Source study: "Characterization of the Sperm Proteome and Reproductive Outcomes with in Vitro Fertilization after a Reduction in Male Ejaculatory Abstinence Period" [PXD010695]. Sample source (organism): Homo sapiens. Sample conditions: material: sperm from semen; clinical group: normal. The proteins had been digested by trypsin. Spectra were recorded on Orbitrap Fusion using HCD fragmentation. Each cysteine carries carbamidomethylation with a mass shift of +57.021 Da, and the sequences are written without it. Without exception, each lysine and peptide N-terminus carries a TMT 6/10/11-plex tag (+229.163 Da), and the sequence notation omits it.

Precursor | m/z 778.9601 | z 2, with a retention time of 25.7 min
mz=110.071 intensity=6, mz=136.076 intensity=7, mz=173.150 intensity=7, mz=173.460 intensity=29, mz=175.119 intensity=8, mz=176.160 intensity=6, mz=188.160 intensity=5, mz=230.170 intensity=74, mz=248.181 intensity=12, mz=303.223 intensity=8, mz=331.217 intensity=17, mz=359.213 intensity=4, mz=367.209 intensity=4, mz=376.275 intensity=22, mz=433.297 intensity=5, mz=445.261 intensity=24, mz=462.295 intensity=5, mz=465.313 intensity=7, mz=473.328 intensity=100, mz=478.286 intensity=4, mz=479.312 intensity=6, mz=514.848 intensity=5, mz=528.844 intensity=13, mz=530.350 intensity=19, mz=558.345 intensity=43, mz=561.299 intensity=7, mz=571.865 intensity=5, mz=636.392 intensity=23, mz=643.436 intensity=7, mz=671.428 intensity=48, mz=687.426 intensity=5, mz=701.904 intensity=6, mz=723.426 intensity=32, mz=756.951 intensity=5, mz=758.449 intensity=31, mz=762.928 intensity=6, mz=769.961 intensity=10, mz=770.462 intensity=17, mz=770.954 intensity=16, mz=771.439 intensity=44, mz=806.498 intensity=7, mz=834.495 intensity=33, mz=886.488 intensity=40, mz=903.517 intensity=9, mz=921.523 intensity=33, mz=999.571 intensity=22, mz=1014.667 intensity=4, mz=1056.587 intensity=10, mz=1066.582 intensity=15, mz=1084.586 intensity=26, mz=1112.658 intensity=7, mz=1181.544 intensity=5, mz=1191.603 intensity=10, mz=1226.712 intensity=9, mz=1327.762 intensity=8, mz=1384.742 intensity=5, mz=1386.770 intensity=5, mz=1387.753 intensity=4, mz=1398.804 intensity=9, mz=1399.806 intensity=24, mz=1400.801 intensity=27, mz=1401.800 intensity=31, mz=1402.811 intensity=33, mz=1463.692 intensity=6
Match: TNLLYSYPK
Confidence in the match: secure, 99%
PTMs: only the fixed ones
Elemental formula: C68[13C]8H119N13[15N]2O19
Monoisotopic mass: 1555.9016 Da
Matched intensity: 58%
Bonds covered: 8 of 8
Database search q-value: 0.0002
Explained peaks:
mz=110.071 intensity=6 ion=none, mz=136.076 intensity=7 ion=imm. Y, mz=173.150 intensity=7 ion=none, mz=173.460 intensity=29 ion=none, mz=175.119 intensity=8 ion=none, mz=176.160 intensity=6 ion=none, mz=188.160 intensity=5 ion=none, mz=230.170 intensity=74 ion=cleaved tag, mz=248.181 intensity=12 ion=none, mz=303.223 intensity=8 ion=a1+, mz=331.217 intensity=17 ion=b1+, mz=359.213 intensity=4 ion=none, mz=367.209 intensity=4 ion=none, mz=376.275 intensity=22 ion=y1+, mz=433.297 intensity=5 ion=none, mz=445.261 intensity=24 ion=b2+, mz=462.295 intensity=5 ion=none, mz=465.313 intensity=7 ion=none, mz=473.328 intensity=100 ion=y2+, mz=478.286 intensity=4 ion=none, mz=479.312 intensity=6 ion=none, mz=514.848 intensity=5 ion=none, mz=528.844 intensity=13 ion=none, mz=530.350 intensity=19 ion=a3+, mz=558.345 intensity=43 ion=b3+, mz=561.299 intensity=7 ion=none, mz=571.865 intensity=5 ion=none, mz=636.392 intensity=23 ion=y3+, mz=643.436 intensity=7 ion=a4+, mz=671.428 intensity=48 ion=b4+, mz=687.426 intensity=5 ion=none, mz=701.904 intensity=6 ion=none, mz=723.426 intensity=32 ion=y4+, mz=756.951 intensity=5 ion=none, mz=758.449 intensity=31 ion=none, mz=762.928 intensity=6 ion=none, mz=769.961 intensity=10 ion=none, mz=770.462 intensity=17 ion=none, mz=770.954 intensity=16 ion=none, mz=771.439 intensity=44 ion=none, mz=806.498 intensity=7 ion=a5+, mz=834.495 intensity=33 ion=b5+, mz=886.488 intensity=40 ion=y5+, mz=903.517 intensity=9 ion=b6-H2O+, mz=921.523 intensity=33 ion=b6+, mz=999.571 intensity=22 ion=y6+, mz=1014.667 intensity=4 ion=none, mz=1056.587 intensity=10 ion=a7+, mz=1066.582 intensity=15 ion=b7-H2O+, mz=1084.586 intensity=26 ion=b7+, mz=1112.658 intensity=7 ion=y7+, mz=1181.544 intensity=5 ion=none, mz=1191.603 intensity=10 ion=none, mz=1226.712 intensity=9 ion=none, mz=1327.762 intensity=8 ion=none, mz=1384.742 intensity=5 ion=none, mz=1386.770 intensity=5 ion=none, mz=1387.753 intensity=4 ion=none, mz=1398.804 intensity=9 ion=none, mz=1399.806 intensity=24 ion=none, mz=1400.801 intensity=27 ion=none, mz=1401.800 intensity=31 ion=none, mz=1402.811 intensity=33 ion=none, mz=1463.692 intensity=6 ion=none